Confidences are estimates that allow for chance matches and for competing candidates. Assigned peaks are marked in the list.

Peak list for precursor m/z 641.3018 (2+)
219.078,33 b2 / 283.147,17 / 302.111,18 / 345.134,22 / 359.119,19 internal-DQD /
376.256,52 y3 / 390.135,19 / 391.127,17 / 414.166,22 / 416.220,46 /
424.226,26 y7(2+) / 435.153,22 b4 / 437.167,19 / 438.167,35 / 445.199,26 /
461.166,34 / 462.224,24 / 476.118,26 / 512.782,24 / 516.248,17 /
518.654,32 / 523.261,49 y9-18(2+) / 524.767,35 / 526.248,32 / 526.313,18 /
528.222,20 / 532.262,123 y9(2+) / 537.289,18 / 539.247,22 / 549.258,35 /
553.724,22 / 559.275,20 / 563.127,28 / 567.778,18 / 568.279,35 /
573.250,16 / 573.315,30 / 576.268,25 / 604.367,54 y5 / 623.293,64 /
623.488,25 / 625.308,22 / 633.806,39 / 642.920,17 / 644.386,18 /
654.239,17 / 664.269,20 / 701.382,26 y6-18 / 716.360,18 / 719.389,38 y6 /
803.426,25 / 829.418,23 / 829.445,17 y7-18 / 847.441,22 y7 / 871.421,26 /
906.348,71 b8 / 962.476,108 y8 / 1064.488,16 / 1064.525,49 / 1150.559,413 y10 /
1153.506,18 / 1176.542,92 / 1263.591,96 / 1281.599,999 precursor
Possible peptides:
1. MSTDQDLDTKK (confidence 99%)
Modifications: none; Precursor error: -2.2 ppm; From protein: Oxygen-dependent coproporphyrinogen-III oxidase (hemF, B8GZX1); Observed mass: 1280.589 Da; Residues whose order the peaks leave open: L7-D8, T9-K11

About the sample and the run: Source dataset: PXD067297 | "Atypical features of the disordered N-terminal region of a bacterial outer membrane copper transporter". The sample was obtained from Caulobacter vibrioides NA1000. Sample details: strain: NA1000; medium: PYE. Cleaved with trypsin. The instrument used was timsTOF Pro.